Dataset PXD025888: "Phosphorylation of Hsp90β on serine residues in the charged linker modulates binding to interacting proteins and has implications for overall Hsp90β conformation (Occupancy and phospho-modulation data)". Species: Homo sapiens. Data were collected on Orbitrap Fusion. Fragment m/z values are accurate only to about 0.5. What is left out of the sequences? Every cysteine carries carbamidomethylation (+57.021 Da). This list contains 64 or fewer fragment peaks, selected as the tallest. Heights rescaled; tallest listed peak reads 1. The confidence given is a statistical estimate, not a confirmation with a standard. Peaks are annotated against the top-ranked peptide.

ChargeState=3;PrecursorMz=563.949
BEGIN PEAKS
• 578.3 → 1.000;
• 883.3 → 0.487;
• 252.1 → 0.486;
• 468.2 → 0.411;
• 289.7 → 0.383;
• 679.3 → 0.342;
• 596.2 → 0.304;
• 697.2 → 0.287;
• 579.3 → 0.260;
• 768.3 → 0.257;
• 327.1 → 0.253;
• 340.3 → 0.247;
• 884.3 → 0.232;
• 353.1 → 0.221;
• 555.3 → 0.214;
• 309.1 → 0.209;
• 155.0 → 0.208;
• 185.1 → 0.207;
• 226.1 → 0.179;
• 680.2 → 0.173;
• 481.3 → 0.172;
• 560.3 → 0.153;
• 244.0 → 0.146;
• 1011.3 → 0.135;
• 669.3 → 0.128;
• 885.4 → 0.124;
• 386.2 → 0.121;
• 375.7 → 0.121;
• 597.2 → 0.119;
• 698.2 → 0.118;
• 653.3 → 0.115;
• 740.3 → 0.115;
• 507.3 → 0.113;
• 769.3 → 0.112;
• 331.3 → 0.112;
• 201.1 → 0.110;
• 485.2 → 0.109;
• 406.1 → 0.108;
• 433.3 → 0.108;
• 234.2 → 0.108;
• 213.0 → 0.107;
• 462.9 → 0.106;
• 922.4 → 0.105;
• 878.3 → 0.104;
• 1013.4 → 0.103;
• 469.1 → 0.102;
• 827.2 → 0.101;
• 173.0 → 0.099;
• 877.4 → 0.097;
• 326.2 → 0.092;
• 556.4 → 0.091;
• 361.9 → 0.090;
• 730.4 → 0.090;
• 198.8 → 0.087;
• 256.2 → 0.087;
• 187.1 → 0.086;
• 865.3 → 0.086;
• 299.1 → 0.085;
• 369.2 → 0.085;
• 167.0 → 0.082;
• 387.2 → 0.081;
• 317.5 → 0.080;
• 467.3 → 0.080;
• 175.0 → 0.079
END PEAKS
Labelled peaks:
578.3: y6
883.3: b7
252.1: y2
468.2: b3
289.7: y6++
679.3: y7
596.2: b4
697.2: b5
579.3: y6 isotope
768.3: b6 or b14++
340.3: y7++
884.3: b7 isotope
353.1: y3 or b2
155.0: y1
481.3: y5
560.3: y6-H2O
1011.3: b8
597.2: b4 isotope
698.2: b5 isotope
740.3: a6
433.3: b7-H2O++
234.2: y2-H2O
922.4: y9
469.1: b3 isotope
Proposed sequence: R(+10)WDQTADQTPGATPK(+8)
Match probability: 99%
Elemental formula: C59[13C]12H110N16[15N]6O25
Explained intensity: 58%
From protein: Splicing factor 3B subunit 1 (SF3B1, O75533)
Species: Homo sapiens
Order not fixed by the main ion series: R1-D3, G11-T13